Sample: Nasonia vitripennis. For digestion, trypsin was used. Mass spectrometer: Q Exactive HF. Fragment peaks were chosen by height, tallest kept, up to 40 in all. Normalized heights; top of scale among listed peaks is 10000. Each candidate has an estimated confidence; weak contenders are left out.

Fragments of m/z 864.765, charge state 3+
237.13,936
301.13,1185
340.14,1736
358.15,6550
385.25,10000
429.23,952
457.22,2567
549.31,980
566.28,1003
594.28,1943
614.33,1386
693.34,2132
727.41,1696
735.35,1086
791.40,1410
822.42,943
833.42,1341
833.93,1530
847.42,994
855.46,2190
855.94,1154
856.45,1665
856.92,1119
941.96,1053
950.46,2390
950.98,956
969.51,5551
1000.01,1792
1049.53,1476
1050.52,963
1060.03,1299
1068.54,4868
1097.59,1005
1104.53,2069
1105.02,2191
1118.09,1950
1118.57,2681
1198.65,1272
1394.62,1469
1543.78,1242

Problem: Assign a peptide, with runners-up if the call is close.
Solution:
#1 GYHVHVQEVSEETKNQLNDPIR (prob. 99%)

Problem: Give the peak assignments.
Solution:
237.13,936 internal-HV
301.13,1185 internal-YH
340.14,1736 b3-H2O
358.15,6550 b3
385.25,10000 y3
429.23,952 a4
457.22,2567 b4
549.31,980 y9²⁺
566.28,1003 a5
594.28,1943 b5
614.33,1386 y5
693.34,2132 b6
727.41,1696 y6
735.35,1086 ?
791.40,1410 y20³⁺
822.42,943 ?
833.42,1341 ?
833.93,1530 ?
847.42,994 ?
855.46,2190 y7
855.94,1154 ?
856.45,1665 ?
856.92,1119 ?
941.96,1053 y16-NH3²⁺
950.46,2390 b8
950.98,956 ?
969.51,5551 y8
1000.01,1792 y17²⁺
1049.53,1476 b9
1050.52,963 ?
1060.03,1299 y18-NH3²⁺
1068.54,4868 y18²⁺
1097.59,1005 y9
1104.53,2069 b19²⁺
1105.02,2191 ?
1118.09,1950 y19²⁺
1118.57,2681 ?
1198.65,1272 y10
1394.62,1469 b12
1543.78,1242 y13